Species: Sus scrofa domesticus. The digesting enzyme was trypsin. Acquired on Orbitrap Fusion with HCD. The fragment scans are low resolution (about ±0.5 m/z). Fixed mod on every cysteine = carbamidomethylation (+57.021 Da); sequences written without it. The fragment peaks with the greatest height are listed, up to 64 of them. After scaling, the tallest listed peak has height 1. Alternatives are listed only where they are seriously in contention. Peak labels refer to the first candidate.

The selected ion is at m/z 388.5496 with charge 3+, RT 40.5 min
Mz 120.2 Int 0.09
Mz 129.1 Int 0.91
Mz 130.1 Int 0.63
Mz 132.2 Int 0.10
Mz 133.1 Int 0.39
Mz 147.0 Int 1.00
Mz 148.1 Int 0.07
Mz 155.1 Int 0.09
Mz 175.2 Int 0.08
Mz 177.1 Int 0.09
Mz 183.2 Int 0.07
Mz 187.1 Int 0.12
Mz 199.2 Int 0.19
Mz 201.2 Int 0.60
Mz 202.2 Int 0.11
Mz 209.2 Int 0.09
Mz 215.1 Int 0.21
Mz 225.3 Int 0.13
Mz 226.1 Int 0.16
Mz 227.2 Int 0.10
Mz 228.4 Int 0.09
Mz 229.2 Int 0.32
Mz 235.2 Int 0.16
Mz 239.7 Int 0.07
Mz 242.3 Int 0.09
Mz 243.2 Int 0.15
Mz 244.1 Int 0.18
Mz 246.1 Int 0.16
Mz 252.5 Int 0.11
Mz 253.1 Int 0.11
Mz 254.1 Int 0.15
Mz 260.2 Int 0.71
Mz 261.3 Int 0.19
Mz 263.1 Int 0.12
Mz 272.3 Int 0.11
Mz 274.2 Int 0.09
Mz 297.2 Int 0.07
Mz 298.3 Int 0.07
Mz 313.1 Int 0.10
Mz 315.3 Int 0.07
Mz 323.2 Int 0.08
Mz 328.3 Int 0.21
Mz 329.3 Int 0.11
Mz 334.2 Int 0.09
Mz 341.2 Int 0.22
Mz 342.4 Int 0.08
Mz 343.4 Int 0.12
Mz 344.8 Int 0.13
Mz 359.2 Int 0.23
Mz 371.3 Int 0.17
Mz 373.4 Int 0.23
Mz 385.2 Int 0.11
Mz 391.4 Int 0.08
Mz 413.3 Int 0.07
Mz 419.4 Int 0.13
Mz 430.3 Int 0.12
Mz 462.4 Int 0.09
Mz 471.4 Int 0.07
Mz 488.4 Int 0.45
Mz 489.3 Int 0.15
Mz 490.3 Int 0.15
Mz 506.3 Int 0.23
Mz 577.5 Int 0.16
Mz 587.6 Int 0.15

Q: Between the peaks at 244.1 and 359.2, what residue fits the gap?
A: The gap amounts to 115.1; the matching residue is aspartate (D) at residue mass 115.0.

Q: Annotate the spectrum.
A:
| m/z | ion |
|---|---|
| 120.2 | imm(F) |
| 129.1 | y1-H2O |
| 147.0 | y1 |
| 226.1 | b2-H2O |
| 242.3 | y2-H2O |
| 243.2 | y2-NH3 |
| 244.1 | b2 |
| 260.2 | y2 |
| 341.2 | b3-H2O |
| 359.2 | b3 |
| 373.4 | y3 |
| 471.4 | y4-NH3 |
| 488.4 | y4 |
| 506.3 | b4 |

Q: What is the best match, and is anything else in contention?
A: DKDFAVDIIK - 99%